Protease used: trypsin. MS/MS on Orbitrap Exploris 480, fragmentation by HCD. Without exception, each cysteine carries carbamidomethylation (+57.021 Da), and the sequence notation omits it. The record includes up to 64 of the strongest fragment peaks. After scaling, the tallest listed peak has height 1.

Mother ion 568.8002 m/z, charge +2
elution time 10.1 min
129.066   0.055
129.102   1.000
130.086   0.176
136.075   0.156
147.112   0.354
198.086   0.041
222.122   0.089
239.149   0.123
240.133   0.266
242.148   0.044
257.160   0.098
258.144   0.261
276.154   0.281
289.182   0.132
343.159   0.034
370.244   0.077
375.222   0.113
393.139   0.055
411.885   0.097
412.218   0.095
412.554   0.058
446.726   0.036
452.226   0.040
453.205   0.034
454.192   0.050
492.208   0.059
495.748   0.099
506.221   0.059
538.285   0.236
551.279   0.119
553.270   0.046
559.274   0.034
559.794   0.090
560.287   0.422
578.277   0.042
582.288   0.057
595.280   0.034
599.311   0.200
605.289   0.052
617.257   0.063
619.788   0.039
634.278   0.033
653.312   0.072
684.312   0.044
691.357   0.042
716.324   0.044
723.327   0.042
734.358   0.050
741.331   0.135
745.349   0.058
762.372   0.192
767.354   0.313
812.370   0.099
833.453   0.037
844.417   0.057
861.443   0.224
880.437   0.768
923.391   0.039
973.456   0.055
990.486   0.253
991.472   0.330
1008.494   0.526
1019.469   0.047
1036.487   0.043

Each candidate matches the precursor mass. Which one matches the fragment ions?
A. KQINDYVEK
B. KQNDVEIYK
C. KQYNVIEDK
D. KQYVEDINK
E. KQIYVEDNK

A, sequence KQINDYVEK. The number of matched b and y ions is 15 for A, 6 for B, 6 for C, 6 for D and 8 for E.

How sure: 0.99
Interpreted peaks: 147.112 y1 +K, 276.154 y2 +E, 375.222 y3 +V, 538.285 y4 +Y, 653.312 y5 +D, 767.354 y6 +N, 880.437 y7 +I, 1008.494 y8 +Q, 257.160 b2 +KQ, 370.244 b3 +I, 599.311 b5 +ND, 762.372 b6 +Y, 861.443 b7 +V, 990.486 b8 +E, 495.748 b8(2+), 129.102 y1-H2O, 130.086 y1-NH3, 258.144 y2-H2O, 991.472 y8-NH3, 239.149 b2-H2O, 240.133 b2-NH3, 582.288 b5-NH3, 745.349 b6-NH3, 844.417 b7-NH3, 973.456 b8-NH3, 833.453 a7, 559.794 precursor-H2O(2+), 560.287 precursor-NH3(2+), 242.148 internal-QI, 343.159 internal-IND, 393.139 internal-NDY, 492.208 internal-NDYV, 506.221 internal-INDY, 136.075 imm. Y